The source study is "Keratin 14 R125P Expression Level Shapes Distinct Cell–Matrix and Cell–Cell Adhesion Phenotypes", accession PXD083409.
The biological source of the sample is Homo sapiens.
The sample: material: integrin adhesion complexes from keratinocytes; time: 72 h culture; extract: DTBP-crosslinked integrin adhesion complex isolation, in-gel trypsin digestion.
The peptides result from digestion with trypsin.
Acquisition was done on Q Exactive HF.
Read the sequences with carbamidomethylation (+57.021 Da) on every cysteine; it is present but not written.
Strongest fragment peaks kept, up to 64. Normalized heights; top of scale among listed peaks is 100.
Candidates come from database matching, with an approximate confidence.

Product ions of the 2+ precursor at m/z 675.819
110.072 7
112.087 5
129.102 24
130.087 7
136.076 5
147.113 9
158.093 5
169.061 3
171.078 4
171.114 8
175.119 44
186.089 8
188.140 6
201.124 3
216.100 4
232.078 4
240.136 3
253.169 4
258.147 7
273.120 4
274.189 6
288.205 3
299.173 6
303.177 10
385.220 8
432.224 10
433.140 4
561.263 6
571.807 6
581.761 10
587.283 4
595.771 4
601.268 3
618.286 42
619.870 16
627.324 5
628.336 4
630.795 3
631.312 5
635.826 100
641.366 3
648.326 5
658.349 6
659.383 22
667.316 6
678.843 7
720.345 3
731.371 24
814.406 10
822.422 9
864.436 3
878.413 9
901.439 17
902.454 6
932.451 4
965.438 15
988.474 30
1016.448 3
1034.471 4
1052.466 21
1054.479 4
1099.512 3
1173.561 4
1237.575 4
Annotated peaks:
175.119,y(1)+
303.177,y(3)+
432.224,y(4)+
561.263,y(5)+
618.286,y(6)+
731.371,y(7)+
878.413,y(8)+
965.438,y(9)+
1052.466,y(10)+
171.114,b(2)+
299.173,b(3)+
158.093,y(1)-NH3+
601.268,y(6)-NH3+
814.406,y(8)-CH4SO+
901.439,y(9)-CH4SO+
988.474,y(10)-CH4SO+
1034.471,y(10)-H2O+
581.761,y(11)-H2O++
1173.561,y(12)-CH4SO+
667.316,parent-NH3++
273.120,int(GQS)
112.087,immonium R-NH3
Peptide: LGQSSM[Oxidation]LGEQ[Deamidated]GAR
Certainty: 0.99
PTMs: oxidation on M6 and deamidation on Q10
Intensity explained: 45%
Bonds covered: 10 of 12
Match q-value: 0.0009
Taxon: Homo sapiens
Order not fixed by the main ion series: L1-G2, G11-A12